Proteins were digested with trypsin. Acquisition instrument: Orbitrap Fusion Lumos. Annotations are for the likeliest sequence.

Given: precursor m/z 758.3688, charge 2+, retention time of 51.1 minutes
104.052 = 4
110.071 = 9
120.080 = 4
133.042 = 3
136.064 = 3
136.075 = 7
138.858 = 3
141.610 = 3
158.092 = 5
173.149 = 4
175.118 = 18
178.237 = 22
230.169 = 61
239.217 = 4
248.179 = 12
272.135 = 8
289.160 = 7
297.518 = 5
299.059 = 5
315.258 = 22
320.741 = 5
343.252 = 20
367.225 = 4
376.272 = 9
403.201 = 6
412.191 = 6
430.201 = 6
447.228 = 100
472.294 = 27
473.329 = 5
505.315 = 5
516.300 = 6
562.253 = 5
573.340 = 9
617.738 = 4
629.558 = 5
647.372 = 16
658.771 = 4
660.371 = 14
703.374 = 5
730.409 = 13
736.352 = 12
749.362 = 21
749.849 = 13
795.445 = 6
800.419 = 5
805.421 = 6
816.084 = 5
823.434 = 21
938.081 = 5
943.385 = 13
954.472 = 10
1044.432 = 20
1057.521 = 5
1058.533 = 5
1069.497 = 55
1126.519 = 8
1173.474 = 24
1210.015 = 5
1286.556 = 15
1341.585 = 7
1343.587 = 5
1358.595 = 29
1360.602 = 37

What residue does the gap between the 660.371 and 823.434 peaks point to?
Here the gap is 163.063, a match for tyrosine (Y) with its residue mass of 163.063.

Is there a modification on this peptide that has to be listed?
Yes, the peptide carries a TMT 6/10/11-plex tag on the N-terminus.

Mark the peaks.
175.12 [y1 +R], 289.16 [y2 +N], 447.23 [y4 +GT], 562.25 [y5 +D], 943.39 [y8 +SYM], 1044.43 [y9 +T], 1173.47 [y10 +E], 343.25 [b1 +[+229.1629]-I], 472.29 [b2 +E], 573.34 [b3 +T], 660.37 [b4 +S], 823.43 [b5 +Y], 954.47 [b6 +M], 1069.50 [b7 +D], 1126.52 [b8 +G], 158.09 [y1-NH3], 272.14 [y2-NH3], 430.20 [y4-NH3], 805.42 [b5-H2O], 315.26 [a1], 749.36 [precursor-H2O^2], 749.85 [precursor-NH3^2], 104.05 [imm. M], 136.08 [imm. Y], 230.17 [cleaved tag]

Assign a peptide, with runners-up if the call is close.
[+229.1629]-IETSYMDGTNR (prob. 0.99)

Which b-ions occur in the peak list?
b1, b2, b3, b4, b5, b6, b7 and b8.